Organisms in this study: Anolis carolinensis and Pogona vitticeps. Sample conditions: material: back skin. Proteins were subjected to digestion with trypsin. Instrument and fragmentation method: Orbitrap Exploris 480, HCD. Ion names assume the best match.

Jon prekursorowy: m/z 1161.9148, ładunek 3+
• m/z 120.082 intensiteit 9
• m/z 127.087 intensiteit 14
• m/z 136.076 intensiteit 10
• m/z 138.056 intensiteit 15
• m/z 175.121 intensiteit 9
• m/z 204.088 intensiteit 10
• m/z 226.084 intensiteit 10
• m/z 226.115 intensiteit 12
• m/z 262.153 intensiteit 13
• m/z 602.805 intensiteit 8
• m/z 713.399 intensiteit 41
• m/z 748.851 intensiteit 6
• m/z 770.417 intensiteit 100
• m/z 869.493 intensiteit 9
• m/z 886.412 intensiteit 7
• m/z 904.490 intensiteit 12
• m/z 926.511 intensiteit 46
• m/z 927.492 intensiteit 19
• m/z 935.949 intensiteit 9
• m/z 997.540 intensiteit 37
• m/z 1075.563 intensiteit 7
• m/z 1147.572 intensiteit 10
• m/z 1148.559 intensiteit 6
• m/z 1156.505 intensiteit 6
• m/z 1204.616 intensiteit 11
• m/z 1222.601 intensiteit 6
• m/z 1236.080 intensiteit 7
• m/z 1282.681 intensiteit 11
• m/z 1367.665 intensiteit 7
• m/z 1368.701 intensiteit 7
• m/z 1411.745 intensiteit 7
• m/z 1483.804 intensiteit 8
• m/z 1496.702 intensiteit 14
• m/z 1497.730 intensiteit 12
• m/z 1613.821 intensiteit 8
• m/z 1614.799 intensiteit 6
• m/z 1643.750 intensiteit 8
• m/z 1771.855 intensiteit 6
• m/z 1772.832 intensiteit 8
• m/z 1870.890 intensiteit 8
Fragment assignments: 120.082 = F immonium; 136.076 = Y immonium; 175.121 = y1; 262.153 = y2; 602.805 = b11²⁺; 713.399 = y7; 748.851 = b13²⁺; 770.417 = y8; 869.493 = y9; 886.412 = b15²⁺; 904.490 = b8; 926.511 = y10; 935.949 = b16²⁺; 997.540 = y11; 1075.563 = b10; 1204.616 = b11; 1282.681 = y13; 1367.665 = b12; 1411.745 = y14; 1496.702 = b13; 1613.821 = y16; 1643.750 = b14; 1771.855 = b15; 1870.890 = b16
Top hit: FRVTGLTEGNEYEFQVMAENK[Carbamyl]AGVGPPSGISR, good, 90%
Molecular formula: C151H235N43O50S
Theoretical neutral mass: 3482.6889 Da
Mass error: +9.7 ppm
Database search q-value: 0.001
Protein: Titin (TTN, A0ABM5EUM0)
Location: 30286-30317
Measured neutral mass: 3482.723 Da